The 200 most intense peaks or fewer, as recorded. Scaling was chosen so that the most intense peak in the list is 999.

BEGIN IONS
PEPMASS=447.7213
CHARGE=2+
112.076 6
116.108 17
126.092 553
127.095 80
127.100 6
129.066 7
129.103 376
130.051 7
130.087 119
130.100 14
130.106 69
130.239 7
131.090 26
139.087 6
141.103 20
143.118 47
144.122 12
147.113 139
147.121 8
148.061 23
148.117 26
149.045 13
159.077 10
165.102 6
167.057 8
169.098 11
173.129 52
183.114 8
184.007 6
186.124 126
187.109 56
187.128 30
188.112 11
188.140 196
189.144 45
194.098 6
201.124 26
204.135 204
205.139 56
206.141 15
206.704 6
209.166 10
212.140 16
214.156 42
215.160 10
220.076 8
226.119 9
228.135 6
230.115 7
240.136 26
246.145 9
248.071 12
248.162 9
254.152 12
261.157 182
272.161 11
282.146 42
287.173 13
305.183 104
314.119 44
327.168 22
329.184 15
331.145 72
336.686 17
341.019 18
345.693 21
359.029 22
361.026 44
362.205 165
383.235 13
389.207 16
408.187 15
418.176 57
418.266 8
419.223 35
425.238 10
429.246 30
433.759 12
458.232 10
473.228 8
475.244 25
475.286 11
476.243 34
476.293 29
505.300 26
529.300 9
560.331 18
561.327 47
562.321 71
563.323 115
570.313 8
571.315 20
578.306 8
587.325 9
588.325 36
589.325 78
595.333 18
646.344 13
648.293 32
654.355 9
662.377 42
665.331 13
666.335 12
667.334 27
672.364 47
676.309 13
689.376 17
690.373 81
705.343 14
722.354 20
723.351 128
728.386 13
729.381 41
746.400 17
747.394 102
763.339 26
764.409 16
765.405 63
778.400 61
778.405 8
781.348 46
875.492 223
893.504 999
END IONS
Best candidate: EVEKM[Oxidation]NK at M+1
Estimated probability: 0.85
Modifications: oxidation on M5
Elemental formula: C36H64N10O14S
Matched intensity: 14%
Cleavages seen: 3 of 6
Protein: Poly [ADP-ribose] polymerase 1 (PARP1, P09874)
Protein positions: 435-441
Precursor neutral mass: 893.428 Da (M+1 peak)
Order not fixed by the main ion series: E1-V2, E3-M5
What each peak is: y1-18 (129.10) | y2 (261.16) | y1 (147.11) | y1-17 (130.09) | a2 (201.12) | y1 iso1 (148.12) | y5 (665.33) | y5 iso1 (666.34)

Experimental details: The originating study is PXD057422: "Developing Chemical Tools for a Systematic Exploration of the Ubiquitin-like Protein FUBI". Sample: Homo sapiens. Sample conditions: strain: HEK293T; material: cell lysate pulldown; extract: neutravidin affinity pulldown. The protease here was trypsin. These spectra were measured on Orbitrap Exploris 480. These are deconvoluted peaks, so an ion of higher charge, the precursor included, can appear at its 1+ m/z.